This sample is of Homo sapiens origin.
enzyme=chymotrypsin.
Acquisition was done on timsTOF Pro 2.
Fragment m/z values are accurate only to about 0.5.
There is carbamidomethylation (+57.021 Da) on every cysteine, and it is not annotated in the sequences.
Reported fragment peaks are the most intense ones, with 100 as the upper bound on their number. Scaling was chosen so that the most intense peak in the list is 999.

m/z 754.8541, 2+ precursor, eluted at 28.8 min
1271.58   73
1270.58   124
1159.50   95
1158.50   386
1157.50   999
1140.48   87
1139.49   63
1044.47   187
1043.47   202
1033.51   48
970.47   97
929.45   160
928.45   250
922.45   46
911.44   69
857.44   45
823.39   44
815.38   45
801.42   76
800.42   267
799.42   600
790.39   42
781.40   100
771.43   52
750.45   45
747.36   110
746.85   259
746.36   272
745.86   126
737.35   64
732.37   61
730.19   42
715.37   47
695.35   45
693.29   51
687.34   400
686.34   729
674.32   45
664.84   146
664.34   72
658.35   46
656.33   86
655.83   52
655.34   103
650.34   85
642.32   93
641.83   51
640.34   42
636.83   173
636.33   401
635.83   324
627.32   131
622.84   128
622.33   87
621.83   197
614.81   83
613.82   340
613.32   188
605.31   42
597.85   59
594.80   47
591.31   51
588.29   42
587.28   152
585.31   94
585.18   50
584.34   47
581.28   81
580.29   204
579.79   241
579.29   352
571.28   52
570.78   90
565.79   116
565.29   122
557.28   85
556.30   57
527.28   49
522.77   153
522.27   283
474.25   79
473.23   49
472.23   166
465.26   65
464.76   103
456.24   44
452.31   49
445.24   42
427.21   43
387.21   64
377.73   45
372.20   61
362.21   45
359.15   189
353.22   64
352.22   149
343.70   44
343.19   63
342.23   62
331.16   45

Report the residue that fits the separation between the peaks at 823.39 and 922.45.
The difference is 99.06, which corresponds to valine (V), residue mass 99.07.

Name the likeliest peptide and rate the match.
SFHTNVLEDNIGY (confident, 99%)

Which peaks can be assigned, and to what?
352.22,y3
372.20,b3
445.24,a4
464.76,b8^2
473.23,b4
522.27,b9^2
579.29,b10^2
581.28,y5
587.28,b5
588.29,b5 iso1
635.83,b11^2
658.35,a6
686.34,b6
687.34,b6 iso1
693.29,y6-17
745.86,parent-18^2
771.43,a7
781.40,b7-18
799.42,b7
800.42,b7 iso1
823.39,y7
911.44,b8-17
922.45,y8
928.45,b8
929.45,b8 iso1
1043.47,b9
1139.49,b10-18
1140.48,b10-17
1157.50,b10
1158.50,b10 iso1
1270.58,b11
1271.58,b11 iso1

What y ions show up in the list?
y3, y5, y7 and y8.

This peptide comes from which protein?
Retinol-binding protein 3 (RBP3, P10745), residues 1032 to 1044.